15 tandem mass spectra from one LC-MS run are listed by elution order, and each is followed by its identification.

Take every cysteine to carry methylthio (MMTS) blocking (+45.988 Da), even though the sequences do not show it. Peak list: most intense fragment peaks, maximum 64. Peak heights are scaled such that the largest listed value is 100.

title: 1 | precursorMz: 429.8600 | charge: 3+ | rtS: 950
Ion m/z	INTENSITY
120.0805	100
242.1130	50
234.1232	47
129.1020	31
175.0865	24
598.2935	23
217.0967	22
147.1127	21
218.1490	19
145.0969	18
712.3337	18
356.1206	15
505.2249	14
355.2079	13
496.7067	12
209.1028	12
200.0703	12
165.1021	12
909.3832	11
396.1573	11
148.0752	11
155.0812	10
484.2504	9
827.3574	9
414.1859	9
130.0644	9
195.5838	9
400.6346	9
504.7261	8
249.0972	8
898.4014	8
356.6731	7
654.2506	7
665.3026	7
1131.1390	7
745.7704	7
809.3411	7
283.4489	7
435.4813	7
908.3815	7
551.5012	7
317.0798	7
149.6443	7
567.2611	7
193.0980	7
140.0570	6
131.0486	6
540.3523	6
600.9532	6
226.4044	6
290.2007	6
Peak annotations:
mz,ion
120.0805,immonium F
129.1020,y1-H2O
147.1127,y1
209.1028,int(HA)
218.1490,y2
234.1232,a2
355.2079,y3
356.6731,y6++
414.1859,y7++
484.2504,y4
504.7261,y9-H2O++
505.2249,y9-NH3++
598.2935,y5
712.3337,y6
827.3574,y7
898.4014,y8
Rank 1: NFQADNNEHAK (99%)
Chemical formula: C53H78N18O20
Cleavages seen: 8 of 10
Residues whose order the peaks leave open: N1-Q3

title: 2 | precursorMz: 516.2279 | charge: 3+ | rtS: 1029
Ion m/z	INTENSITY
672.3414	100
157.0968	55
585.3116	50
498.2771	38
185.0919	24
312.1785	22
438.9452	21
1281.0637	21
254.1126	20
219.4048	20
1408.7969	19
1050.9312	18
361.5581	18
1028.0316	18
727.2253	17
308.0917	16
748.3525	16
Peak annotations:
mz,ion
157.0968,a2
185.0919,b2
254.1126,b3-H2O
312.1785,y2
498.2771,y4
585.3116,y5
672.3414,y6
Rank 1: SPSASSDNESSSVHR (90%)
Chemical formula: C59H95N21O28
Cleavages seen: 5 of 14
Residues whose order the peaks leave open: S1-P2, S3-E9, S12-V13, H14-R15

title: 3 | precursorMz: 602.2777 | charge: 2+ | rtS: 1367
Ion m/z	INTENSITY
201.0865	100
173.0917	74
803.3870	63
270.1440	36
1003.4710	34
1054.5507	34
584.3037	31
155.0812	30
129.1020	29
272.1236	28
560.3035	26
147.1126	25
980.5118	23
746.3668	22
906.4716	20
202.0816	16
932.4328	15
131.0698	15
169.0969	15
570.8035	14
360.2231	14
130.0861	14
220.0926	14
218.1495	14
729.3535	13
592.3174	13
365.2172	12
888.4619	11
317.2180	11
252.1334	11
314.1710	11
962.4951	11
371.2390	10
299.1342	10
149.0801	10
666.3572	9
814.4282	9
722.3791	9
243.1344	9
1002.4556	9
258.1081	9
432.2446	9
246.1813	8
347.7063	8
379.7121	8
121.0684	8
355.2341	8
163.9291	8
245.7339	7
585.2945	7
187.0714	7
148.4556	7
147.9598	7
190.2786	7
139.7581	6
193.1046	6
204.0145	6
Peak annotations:
mz,ion
129.1020,y1-H2O
130.0861,y1-NH3
147.1126,y1
173.0917,a2
187.0714,int(EG)
201.0865,b2
218.1495,y2
258.1081,int(AEG)
272.1236,b3
317.2180,y3
432.2446,y4
560.3035,y6
746.3668,y8
803.3870,y9
932.4328,y10
1003.4710,y11
Rank 1: AEAEGGEGADVAK (99%)
Chemical formula: C48H78N14O22
Cleavages seen: 9 of 12
Residues whose order the peaks leave open: A1-E2, G6-E7, G8-A9

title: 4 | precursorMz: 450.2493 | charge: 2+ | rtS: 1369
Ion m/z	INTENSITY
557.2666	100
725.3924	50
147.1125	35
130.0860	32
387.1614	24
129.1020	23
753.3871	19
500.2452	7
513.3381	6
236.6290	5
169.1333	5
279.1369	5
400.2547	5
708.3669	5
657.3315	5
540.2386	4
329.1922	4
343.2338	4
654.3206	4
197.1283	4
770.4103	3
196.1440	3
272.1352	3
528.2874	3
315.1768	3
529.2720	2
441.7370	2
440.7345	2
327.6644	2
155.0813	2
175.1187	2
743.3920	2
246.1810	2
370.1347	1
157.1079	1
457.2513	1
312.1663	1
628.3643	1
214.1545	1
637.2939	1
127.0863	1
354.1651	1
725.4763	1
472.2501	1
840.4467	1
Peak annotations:
mz,ion
127.0863,int(GP-CO)
129.1020,y1-H2O
130.0860,y1-NH3
147.1125,y1
155.0813,int(GP)
169.1333,int(PV-CO)
197.1283,int(PV)
246.1810,y2
272.1352,b2
279.1369,b5++
327.6644,b6++
343.2338,y3
370.1347,b3-NH3
387.1614,b3
400.2547,y4
441.7370,prec-NH3++
472.2501,a4
500.2452,b4
513.3381,y5
529.2720,a5
540.2386,b5-NH3
557.2666,b5
628.3643,y6
637.2939,b6-NH3
654.3206,b6
725.3924,a7
743.3920,y7
753.3871,b7
Rank 1: RDDIGPVK (99%)
Chemical formula: C38H66N12O13
Cleavages seen: 7 of 7
Residues whose order the peaks leave open: none

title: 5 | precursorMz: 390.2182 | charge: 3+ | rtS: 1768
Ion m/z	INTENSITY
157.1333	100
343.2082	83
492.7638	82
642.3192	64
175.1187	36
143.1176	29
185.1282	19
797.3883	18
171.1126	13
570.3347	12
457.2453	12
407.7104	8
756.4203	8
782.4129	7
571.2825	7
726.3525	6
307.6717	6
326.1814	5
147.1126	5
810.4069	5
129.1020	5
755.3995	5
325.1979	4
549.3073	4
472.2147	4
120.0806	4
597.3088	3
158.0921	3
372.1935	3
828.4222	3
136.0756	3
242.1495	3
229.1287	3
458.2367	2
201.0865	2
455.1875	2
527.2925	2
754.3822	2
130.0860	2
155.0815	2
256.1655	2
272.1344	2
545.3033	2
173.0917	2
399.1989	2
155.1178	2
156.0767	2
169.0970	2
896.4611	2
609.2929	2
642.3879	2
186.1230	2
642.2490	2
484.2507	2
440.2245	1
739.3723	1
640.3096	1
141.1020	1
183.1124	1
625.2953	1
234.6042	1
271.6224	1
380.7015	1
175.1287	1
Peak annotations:
mz,ion
141.1020,int(PA-CO)
143.1176,int(AV-CO)
157.1333,a2
158.0921,y1-NH3
169.0970,int(PA)
171.1126,int(AV)
173.0917,int(AE-CO)
175.1187,y1
185.1282,b2
201.0865,int(AE)
229.1287,y2-NH3
242.1495,int(AVA)
256.1655,b3
272.1344,int(RD)
307.6717,y5++
325.1979,y3-H2O
326.1814,y3-NH3
343.2082,y3
372.1935,y6++
399.1989,y7-NH3++
407.7104,y7++
440.2245,y4-H2O
457.2453,y8++
458.2367,y4
472.2147,int(AERD)
484.2507,y9-NH3++
492.7638,y9++
549.3073,y10++
597.3088,y5-NH3
726.3525,y6-NH3
797.3883,y7-NH3
896.4611,y8-NH3
Rank 1: AIAVAERDPAR (99%)
Chemical formula: C49H85N17O16
Cleavages seen: 9 of 10
Residues whose order the peaks leave open: P9-A10

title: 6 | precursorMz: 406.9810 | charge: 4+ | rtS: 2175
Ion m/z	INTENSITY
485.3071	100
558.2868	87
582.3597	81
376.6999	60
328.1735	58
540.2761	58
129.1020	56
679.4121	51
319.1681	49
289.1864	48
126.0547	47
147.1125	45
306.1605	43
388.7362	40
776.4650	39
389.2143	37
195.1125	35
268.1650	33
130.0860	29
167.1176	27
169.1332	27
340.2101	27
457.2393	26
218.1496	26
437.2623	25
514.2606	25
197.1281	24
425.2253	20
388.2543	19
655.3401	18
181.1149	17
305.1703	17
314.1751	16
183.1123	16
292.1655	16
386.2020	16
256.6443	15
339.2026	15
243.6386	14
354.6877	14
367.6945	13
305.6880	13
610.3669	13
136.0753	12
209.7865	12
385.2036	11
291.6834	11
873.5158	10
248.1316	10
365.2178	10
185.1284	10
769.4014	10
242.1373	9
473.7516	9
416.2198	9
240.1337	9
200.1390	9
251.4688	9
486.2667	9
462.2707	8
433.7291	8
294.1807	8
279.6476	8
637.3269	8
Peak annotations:
mz,ion
129.1020,y1-H2O
130.0860,y1-NH3
147.1125,y1
167.1176,int(PP-CO)
169.1332,int(PV-CO)
195.1125,int(PP)
197.1281,int(PV)
200.1390,y2-H2O
218.1496,y2
240.1337,b2-NH3
268.1650,int(PVA)
279.6476,b5++
289.1864,y3
291.6834,y6++
292.1655,int(PPP)
294.1807,int(PPV)
319.1681,b6-H2O++
328.1735,b6++
339.2026,int(PVAA)
340.2101,y7++
365.2178,int(PPVA)
367.6945,b7-H2O++
376.6999,b7++
386.2020,b3
388.2543,y4
388.7362,y8++
389.2143,int(PPPP)
416.2198,b8-H2O++
425.2253,b8++
437.2623,y9++
457.2393,b4
462.2707,int(PPPVA)
473.7516,b9++
485.3071,y5
486.2667,int(PPPPP)
540.2761,b5-H2O
558.2868,b5
582.3597,y6
637.3269,b6-H2O
655.3401,b6
679.4121,y7
776.4650,y8
873.5158,y9
Rank 1: KQEATPPPPPPPVAAK (99%)
Chemical formula: C75H121N19O21
Cleavages seen: 13 of 15
Residues whose order the peaks leave open: K1-E3

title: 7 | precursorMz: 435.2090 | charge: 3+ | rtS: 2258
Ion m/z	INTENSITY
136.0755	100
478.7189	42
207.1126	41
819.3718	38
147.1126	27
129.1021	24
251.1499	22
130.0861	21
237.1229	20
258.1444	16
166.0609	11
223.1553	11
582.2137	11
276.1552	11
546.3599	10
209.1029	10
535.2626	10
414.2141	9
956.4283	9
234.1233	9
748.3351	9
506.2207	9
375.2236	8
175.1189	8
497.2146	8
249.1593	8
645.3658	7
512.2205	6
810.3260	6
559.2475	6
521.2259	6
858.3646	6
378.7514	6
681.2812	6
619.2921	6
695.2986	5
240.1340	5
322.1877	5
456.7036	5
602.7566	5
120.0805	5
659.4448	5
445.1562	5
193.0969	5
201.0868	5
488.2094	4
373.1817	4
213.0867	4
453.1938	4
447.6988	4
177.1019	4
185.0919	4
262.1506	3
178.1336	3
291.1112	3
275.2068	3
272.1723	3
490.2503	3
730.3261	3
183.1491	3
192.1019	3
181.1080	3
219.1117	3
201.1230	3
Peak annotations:
mz,ion
129.1021,y1-H2O
130.0861,y1-NH3
136.0755,immonium Y
147.1126,y1
181.1080,int(HA-CO)
201.0868,int(AE)
207.1126,a2
209.1029,int(HA)
223.1553,int(LH-CO)
234.1233,b4-H2O++
251.1499,int(LH)
258.1444,y2-H2O
276.1552,y2
322.1877,int(LHA)
375.2236,y3
414.2141,int(YLH)
445.1562,int(AEED)
478.7189,y8++
490.2503,y4
535.2626,y9++
619.2921,y5
730.3261,y6-H2O
748.3351,y6
819.3718,y7
956.4283,y8
Rank 1: AYLHAEEDVEK (99%)
Chemical formula: C57H86N14O21
Cleavages seen: 9 of 10
Residues whose order the peaks leave open: A1-Y2

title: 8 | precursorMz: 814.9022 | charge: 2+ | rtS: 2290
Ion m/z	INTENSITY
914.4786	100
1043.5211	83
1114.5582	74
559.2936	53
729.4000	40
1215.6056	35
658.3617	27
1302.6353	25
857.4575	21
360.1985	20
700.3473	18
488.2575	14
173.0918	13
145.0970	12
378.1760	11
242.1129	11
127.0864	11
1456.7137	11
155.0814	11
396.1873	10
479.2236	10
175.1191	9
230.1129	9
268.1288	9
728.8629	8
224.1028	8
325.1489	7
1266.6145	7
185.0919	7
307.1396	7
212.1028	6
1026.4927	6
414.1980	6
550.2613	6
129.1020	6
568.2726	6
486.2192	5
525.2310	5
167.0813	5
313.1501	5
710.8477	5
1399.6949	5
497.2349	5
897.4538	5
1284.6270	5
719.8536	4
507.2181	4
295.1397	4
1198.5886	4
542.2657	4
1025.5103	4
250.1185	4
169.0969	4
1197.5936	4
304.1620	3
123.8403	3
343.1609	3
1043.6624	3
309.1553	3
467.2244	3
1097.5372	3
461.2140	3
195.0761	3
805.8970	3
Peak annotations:
mz,ion
145.0970,a2
155.0814,b2-H2O
167.0813,int(PS-H2O)
173.0918,b2
175.1191,y1
185.0919,int(PS)
212.1028,b3-H2O
224.1028,int(GPS-H2O)
230.1129,b3
242.1129,int(GPS)
309.1553,b4-H2O
313.1501,int(AGPS)
343.1609,int(GPST)
360.1985,y3
396.1873,b5-H2O
414.1980,b5
486.2192,int(PSTAE)
488.2575,y4
497.2349,b6-H2O
542.2657,y5-NH3
559.2936,y5
568.2726,b7-H2O
658.3617,y6
700.3473,y14++
719.8536,y15-H2O++
728.8629,y15++
729.4000,y7
805.8970,prec-H2O++
857.4575,y8
897.4538,y9-NH3
914.4786,y9
1025.5103,y10-H2O
1026.4927,y10-NH3
1043.5211,y10
1097.5372,y11-NH3
1114.5582,y11
1197.5936,y12-H2O
1198.5886,y12-NH3
1215.6056,y12
1284.6270,y13-H2O
1302.6353,y13
1399.6949,y14
1456.7137,y15
Rank 1: TAGPSTAEGQAVAQGQR (99%)
Chemical formula: C65H109N23O26
Cleavages seen: 14 of 16
Residues whose order the peaks leave open: T1-A2, G15-Q16

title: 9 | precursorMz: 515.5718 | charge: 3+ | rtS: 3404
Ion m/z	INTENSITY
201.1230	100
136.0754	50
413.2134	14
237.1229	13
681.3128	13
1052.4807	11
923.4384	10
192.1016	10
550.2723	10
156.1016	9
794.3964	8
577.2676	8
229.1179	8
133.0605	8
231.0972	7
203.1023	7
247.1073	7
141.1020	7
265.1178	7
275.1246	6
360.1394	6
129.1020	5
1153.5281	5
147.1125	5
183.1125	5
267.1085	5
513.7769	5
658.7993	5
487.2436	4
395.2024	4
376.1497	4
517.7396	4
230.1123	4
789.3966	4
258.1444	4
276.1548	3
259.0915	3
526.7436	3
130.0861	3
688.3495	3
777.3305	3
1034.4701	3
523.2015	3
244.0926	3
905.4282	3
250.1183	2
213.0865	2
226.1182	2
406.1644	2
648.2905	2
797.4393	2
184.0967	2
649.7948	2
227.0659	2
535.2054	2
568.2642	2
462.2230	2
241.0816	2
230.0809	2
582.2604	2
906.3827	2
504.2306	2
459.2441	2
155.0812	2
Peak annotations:
mz,ion
129.1020,y1-H2O
130.0861,y1-NH3
136.0754,immonium Y
147.1125,y1
201.1230,a2
203.1023,int(TE-CO)
213.0865,int(TE-H2O)
229.1179,b2
231.0972,int(TE)
237.1229,int(YT-CO)
241.0816,int(EE-H2O)
247.1073,int(YT-H2O)
258.1444,y2-H2O
259.0915,int(EE)
265.1178,int(YT)
267.1085,int(HE)
275.1246,int(HH)
276.1548,y2
360.1394,int(TEE)
395.2024,y3-H2O
406.1644,int(MHH)
413.2134,y3
462.2230,y7++
517.7396,y8-H2O++
523.2015,int(YTEE)
526.7436,y8++
535.2054,int(MHHE)
550.2723,y4
568.2642,y9-H2O++
577.2676,y9++
649.7948,y10-H2O++
658.7993,y10++
681.3128,y5
794.3964,y6
905.4282,y7-H2O
923.4384,y7
1034.4701,y8-H2O
1052.4807,y8
1153.5281,y9
Rank 1: DIYTEEIMHHEK (99%)
Chemical formula: C67H101N17O23S
Cleavages seen: 10 of 11
Residues whose order the peaks leave open: D1-I2

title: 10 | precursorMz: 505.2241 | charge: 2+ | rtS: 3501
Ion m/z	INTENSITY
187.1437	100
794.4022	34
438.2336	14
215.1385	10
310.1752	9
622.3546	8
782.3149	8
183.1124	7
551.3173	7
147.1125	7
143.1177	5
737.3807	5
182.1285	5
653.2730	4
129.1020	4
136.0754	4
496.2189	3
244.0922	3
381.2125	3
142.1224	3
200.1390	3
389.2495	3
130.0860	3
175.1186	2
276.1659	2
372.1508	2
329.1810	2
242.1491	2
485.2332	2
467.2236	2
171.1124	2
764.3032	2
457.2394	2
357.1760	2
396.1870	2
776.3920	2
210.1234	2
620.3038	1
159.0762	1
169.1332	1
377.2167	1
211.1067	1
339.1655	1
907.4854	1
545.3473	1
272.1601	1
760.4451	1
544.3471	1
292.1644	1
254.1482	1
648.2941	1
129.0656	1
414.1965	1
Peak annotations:
mz,ion
175.1186,y1
200.1390,a2
210.1234,b2-H2O
211.1067,b2-NH3
276.1659,y2
329.1810,a3
339.1655,b3-H2O
357.1760,b3
389.2495,y3
496.2189,prec-H2O++
653.2730,y5
764.3032,y6-H2O
782.3149,y6
Rank 1: QVECDITR (90%)
Chemical formula: C39H68N12O15S2
Cleavages seen: 5 of 7
Residues whose order the peaks leave open: Q1-V2, C4-D5

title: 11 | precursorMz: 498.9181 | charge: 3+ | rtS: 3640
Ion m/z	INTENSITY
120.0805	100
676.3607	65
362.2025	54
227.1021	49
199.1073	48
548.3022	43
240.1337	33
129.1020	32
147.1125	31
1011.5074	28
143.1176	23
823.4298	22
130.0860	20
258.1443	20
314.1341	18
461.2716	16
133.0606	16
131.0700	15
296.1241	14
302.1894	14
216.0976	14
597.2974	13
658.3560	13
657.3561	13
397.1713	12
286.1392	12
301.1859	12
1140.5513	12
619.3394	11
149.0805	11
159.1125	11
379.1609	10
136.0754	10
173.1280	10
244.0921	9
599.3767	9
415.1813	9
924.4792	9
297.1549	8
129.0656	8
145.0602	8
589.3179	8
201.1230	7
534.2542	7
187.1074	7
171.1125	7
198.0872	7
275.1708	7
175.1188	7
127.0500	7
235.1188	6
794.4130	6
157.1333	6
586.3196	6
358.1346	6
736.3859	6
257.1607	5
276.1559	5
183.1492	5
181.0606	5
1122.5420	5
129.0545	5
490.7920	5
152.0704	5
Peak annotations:
mz,ion
120.0805,immonium F
127.0500,b2-H2O
129.0656,int(GA)
129.1020,y1-H2O
130.0860,y1-NH3
145.0602,b2
147.1125,y1
159.1125,int(SV-CO)
173.1280,int(SI-CO)
187.1074,int(SV)
198.0872,int(SQ-H2O)
199.1073,int(PE-CO)
201.1230,int(SI)
216.0976,int(SQ)
227.1021,int(PE)
240.1337,b3-H2O
257.1607,y2-H2O
258.1443,b3
275.1708,y2
296.1241,int(PES-H2O)
314.1341,int(PES)
362.2025,y3
415.1813,int(PEST)
461.2716,y4
548.3022,y5
619.3394,y6
658.3560,y7-H2O
676.3607,y7
823.4298,y8
924.4792,y9
1011.5074,y10
1122.5420,y11-H2O
1140.5513,y11
Rank 1: GSIPESTFGASVSQK (99%)
Chemical formula: C64H103N17O24
Cleavages seen: 13 of 14
Residues whose order the peaks leave open: G1-S2

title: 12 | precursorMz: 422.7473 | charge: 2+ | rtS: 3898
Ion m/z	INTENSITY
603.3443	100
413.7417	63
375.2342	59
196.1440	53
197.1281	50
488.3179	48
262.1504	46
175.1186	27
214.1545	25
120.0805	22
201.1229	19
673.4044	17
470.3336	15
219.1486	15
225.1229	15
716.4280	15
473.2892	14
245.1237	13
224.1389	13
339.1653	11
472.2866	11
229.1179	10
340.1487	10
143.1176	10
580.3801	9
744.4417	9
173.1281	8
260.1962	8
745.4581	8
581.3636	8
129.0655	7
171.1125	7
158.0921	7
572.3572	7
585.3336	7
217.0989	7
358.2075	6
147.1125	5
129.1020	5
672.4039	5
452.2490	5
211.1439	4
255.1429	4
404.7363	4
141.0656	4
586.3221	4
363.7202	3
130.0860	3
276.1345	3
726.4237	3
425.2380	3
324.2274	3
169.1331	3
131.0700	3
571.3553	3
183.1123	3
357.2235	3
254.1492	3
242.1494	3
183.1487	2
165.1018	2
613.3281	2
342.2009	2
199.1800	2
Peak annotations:
mz,ion
158.0921,y1-NH3
173.1281,int(LS-CO)
175.1186,y1
183.1123,int(LS-H2O)
201.1229,int(LS)
214.1545,a2
224.1389,b2-H2O
225.1229,b2-NH3
229.1179,int(LD)
242.1494,b2
245.1237,y2-NH3
262.1504,y2
339.1653,b3-H2O
340.1487,b3-NH3
342.2009,int(LDL)
357.2235,y3-H2O
358.2075,y3-NH3
375.2342,y3
413.7417,prec-H2O++
452.2490,b4-H2O
488.3179,y4
585.3336,y5-H2O
586.3221,y5-NH3
603.3443,y5
716.4280,y6
Rank 1: QLDLLSR (98%)
Chemical formula: C36H65N11O12
Cleavages seen: 6 of 6
Residues whose order the peaks leave open: none

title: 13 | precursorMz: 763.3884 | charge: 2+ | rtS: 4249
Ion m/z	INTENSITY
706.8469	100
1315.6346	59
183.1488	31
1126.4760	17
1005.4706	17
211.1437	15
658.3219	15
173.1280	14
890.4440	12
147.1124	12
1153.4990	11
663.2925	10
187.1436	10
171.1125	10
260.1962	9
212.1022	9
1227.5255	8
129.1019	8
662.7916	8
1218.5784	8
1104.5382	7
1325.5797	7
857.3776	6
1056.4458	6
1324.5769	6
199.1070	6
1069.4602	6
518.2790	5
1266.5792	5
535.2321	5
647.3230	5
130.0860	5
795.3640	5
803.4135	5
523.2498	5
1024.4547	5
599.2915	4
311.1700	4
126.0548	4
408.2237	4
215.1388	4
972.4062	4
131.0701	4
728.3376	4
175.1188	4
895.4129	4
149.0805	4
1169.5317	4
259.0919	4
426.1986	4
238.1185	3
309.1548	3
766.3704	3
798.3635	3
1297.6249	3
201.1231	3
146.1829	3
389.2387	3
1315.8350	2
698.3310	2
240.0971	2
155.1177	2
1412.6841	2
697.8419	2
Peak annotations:
mz,ion
129.1019,y1-H2O
130.0860,y1-NH3
147.1124,y1
183.1488,a2
211.1437,b2
212.1022,int(PN)
259.0919,int(EE)
260.1962,y2
309.1548,int(PPN)
311.1700,int(PNV)
389.2387,y3
408.2237,int(PPNV)
426.1986,int(PNVD)
518.2790,y4
523.2498,int(PPNVD)
647.3230,y5
658.3219,y12++
697.8419,y13-H2O++
698.3310,y13-NH3++
706.8469,y13++
803.4135,y7
890.4440,y8
1005.4706,y9
1104.5382,y10
1218.5784,y11
1266.5792,b12
1297.6249,y12-H2O
1315.6346,y12
1412.6841,y13
Rank 1: LPPNVDSGVEEELK (99%)
Chemical formula: C66H108N16O25
Cleavages seen: 12 of 13
Residues whose order the peaks leave open: G8-V9
Another precursor seems to contribute: SIPTGPDEEFNYR, 2+, precursor 762.85. Ions: y1 175.1188, b2 201.1231, y4 599.2915, y5 728.3376, y6 857.3776, y7 972.4062, y8 1069.4602, y9 1126.4760, y10 1227.5255, y11 1324.5769

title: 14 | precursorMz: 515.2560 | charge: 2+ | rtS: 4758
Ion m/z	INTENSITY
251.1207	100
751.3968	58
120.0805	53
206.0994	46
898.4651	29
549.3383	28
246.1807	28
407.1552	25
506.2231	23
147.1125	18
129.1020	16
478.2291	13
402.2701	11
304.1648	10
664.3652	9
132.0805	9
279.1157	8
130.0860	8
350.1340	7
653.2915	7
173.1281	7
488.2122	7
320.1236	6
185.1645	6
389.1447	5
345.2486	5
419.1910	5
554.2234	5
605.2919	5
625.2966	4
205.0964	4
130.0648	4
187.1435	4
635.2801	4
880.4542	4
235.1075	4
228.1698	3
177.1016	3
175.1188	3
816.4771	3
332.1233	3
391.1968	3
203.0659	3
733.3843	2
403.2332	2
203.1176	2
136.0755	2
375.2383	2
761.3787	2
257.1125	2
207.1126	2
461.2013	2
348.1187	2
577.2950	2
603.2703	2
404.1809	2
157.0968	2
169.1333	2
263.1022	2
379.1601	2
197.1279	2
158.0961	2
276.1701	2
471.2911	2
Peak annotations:
mz,ion
120.0805,immonium F
129.1020,y1-H2O
130.0860,y1-NH3
147.1125,y1
157.0968,int(GV)
177.1016,int(FG-CO)
203.0659,int(SD)
205.0964,int(FG)
207.1126,int(FS-CO)
228.1698,y2-H2O
235.1075,int(FS)
246.1807,y2
251.1207,a2
263.1022,int(DF)
279.1157,b2
304.1648,int(FGV)
320.1236,int(DFG)
332.1233,int(FSD-H2O)
345.2486,y3
350.1340,int(FSD)
402.2701,y4
403.2332,int(FGVV)
407.1552,int(SDFG)
419.1910,int(DFGV)
549.3383,y5
664.3652,y6
733.3843,y7-H2O
751.3968,y7
880.4542,y8-H2O
898.4651,y8
Rank 1: MFSDFGVVK (99%)
Chemical formula: C48H72N10O13S
Cleavages seen: 8 of 8
Residues whose order the peaks leave open: none

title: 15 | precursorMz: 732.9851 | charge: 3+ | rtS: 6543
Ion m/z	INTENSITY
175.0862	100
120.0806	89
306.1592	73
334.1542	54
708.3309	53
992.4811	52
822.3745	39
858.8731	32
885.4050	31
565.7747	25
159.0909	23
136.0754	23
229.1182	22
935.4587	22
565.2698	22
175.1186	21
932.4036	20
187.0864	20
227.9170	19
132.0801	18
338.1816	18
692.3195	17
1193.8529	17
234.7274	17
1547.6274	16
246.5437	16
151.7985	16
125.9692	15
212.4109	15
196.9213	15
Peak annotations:
mz,ion
120.0806,immonium F
136.0754,immonium Y
159.0909,immonium W
175.1186,y1
229.1182,int(EV)
306.1592,a2
334.1542,b2
338.1816,y2
565.2698,y10++
565.7747,y10++ 13C
708.3309,y6
822.3745,y7
858.8731,y15-H2O++
932.4036,y16++
935.4587,y8
992.4811,y9
Rank 1: FWEVICDEHGINPSGEYR (90%)
Chemical formula: C97H137N25O30S2
Cleavages seen: 8 of 17
Residues whose order the peaks leave open: F1-W2, E3-E8, P13-E16

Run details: The sample was sourced from Marchantia polymorpha. The digest was prepared with trypsin. Spectra were recorded on Orbitrap Exploris 480 using HCD fragmentation.